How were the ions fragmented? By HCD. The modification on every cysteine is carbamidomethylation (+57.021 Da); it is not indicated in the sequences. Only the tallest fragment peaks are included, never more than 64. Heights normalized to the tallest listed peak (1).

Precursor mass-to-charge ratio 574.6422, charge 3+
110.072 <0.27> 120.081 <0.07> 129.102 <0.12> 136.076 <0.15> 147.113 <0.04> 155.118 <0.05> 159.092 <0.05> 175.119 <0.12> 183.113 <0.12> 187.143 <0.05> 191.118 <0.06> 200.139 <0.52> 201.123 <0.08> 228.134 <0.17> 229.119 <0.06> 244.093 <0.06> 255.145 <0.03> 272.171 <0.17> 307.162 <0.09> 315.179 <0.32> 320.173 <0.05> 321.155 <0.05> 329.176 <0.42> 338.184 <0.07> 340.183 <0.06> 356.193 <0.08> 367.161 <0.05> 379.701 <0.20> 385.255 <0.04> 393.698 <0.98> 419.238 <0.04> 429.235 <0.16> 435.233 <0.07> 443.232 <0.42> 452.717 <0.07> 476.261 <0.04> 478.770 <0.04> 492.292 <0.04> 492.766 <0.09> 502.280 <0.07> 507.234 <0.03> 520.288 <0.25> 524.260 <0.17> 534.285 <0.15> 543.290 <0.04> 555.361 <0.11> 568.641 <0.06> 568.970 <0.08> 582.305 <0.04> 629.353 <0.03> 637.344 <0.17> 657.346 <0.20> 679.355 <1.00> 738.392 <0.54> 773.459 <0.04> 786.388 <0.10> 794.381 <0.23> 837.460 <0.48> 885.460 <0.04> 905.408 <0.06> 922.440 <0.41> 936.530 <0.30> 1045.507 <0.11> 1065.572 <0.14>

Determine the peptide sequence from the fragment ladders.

The precursor ion (m/z 574.6422, charge 3+) has a neutral mass of 1720.905 Da.

y series from the C-terminal end, starting value H2O + H+ (19.018):
y1 175.119: +156.101 = R
y2 338.184: +163.065 = Y
y3 524.260: +186.076 = W
y4 637.344: +113.084 = L/I
y5 738.392: +101.048 = T
y6 837.460: +99.068 = V
y7 936.530: +99.070 = V
y8 1065.572: +129.042 = E
Last y -> MH+ (whole peptide): 656.34 = unidentified residues

In the b series, reading runs from the N-terminus and begins at a proton (1.007):
b? 419.238: +418.231 = unidentified residues
b? 520.288: +101.050 = T
b? 657.346: +137.058 = H
b? 786.388: +129.042 = E
b? 885.460: +99.072 = V

The steps fix <418.231>THEVVTLWYR, where a mass stands for residues that they leave open. L = Leu or Ile.

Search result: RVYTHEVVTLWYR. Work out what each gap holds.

RVY weighs 418.233, for the gap of 418.231.
Calculated mass 1720.905 Da; observed 1720.905 Da.

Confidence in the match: high, 99%
Annotated peaks:
110.072 imm H
120.081 b2-NH3++
136.076 imm Y
159.092 imm W
175.119 y1
183.113 internal VT-H2O
201.123 internal VT
229.119 internal EV
320.173 b5-H2O++
321.155 y2-NH3
329.176 b5++
338.184 y2
393.698 b6++
419.238 b3
429.235 internal EVVT
435.233 y10+++
443.232 b7++
492.292 a4
492.766 b8++
502.280 b4-H2O
507.234 y3-NH3
520.288 b4
524.260 y3
534.285 b9-H2O++
543.290 b9++
568.641 p-H2O+++
568.970 p-NH3+++
629.353 a5
637.344 y4
657.346 b5
738.392 y5
786.388 b6
837.460 y6
885.460 b7
936.530 y7
1065.572 y8